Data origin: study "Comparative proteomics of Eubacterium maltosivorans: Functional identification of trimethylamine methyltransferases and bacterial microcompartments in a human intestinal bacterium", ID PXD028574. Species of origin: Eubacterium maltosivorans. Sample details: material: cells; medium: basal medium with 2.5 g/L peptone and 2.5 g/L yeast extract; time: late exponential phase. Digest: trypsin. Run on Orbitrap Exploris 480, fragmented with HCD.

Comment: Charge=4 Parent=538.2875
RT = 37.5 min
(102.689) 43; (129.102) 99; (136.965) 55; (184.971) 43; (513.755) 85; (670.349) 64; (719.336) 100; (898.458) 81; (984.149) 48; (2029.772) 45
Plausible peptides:
1) GVLREDLDLILGHPMAGSEK - 0.60
2) other - 0.40
Observed mass: 2149.121 Da
Peak assignments:
m/z 129.102: a2
m/z 513.755: y10 2+
m/z 670.349: b6
m/z 719.336: y7
m/z 898.458: b8